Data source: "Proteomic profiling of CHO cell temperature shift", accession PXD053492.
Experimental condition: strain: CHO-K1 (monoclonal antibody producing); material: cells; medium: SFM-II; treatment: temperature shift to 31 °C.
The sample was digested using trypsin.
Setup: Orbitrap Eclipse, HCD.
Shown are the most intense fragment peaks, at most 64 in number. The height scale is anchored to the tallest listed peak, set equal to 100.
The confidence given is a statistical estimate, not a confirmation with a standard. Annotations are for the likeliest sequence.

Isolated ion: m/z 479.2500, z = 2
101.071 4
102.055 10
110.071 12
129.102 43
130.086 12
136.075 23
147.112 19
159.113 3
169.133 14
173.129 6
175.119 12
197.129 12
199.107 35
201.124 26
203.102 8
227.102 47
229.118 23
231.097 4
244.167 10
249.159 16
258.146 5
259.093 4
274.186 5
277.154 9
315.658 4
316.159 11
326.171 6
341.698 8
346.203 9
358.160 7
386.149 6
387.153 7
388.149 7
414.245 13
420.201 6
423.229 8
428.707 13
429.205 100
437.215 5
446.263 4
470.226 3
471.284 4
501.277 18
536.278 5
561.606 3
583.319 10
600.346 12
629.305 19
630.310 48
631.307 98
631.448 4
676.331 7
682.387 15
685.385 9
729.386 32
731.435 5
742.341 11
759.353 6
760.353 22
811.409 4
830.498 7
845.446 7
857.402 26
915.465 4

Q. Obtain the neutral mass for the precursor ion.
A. Evaluating 2 × (m/z − 1.00728) gives 956.485 Da.

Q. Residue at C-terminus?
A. R, arginine.

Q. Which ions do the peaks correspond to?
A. {"175.119": "y1 +R", "414.245": "y4 +PAA", "501.277": "y5 +S", "600.346": "y6 +V", "729.386": "y7 +E", "229.118": "b2 +VE", "358.160": "b3 +E", "583.319": "y6-NH3", "201.124": "a2", "102.055": "immonium E"}

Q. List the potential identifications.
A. VEEVSPAAR
Conf.: 98%

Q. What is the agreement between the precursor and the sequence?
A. Since the calculated m/z is 479.2536, the error works out to -7.6 ppm.